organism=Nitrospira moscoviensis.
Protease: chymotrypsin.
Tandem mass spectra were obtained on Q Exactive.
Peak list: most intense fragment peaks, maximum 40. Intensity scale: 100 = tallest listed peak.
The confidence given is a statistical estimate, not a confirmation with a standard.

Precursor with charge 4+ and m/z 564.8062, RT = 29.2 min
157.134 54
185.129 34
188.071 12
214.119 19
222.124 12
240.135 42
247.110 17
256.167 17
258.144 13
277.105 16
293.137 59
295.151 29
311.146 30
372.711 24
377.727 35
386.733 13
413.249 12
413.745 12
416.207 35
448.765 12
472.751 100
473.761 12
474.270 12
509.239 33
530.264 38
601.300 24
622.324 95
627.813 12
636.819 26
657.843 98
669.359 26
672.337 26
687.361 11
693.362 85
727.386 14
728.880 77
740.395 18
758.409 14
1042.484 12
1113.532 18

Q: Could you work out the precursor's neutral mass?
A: 2255.196 Da, which is the difference m/z − 1.00728 multiplied by 4.

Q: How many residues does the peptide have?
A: A total of 21 residues.

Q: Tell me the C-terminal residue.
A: Leucine or isoleucine, L/I.

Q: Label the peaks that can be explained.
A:
157.134: AI-CO internal
185.129: AI internal
214.119: AAA internal
240.135: b2-H2O+
256.167: AIA internal
258.144: b2+
372.711: y6++
472.751: y8++
474.270: y4+
530.264: y9++
622.324: y11++
657.843: y12++
669.359: b6-H2O+
693.362: y13++
727.386: y6-NH3+
728.880: y14++
1042.484: y9-NH3+
1113.532: y10-NH3+

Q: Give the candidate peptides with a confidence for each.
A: EKEKTAIAAALADAENRARDL, very high

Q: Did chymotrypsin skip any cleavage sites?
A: No cut occurred after L11, so the count is 1.

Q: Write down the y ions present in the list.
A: y4, y6, y8, y9, y11, y12, y13 and y14.

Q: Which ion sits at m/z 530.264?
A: The ion observed at m/z 530.264 is y9++. It represents the last 9 residues (DAENRARDL), charge 2+.

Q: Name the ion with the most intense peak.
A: For m/z 472.751, the assignment is y8++: the last 8 residues (AENRARDL), charge 2+.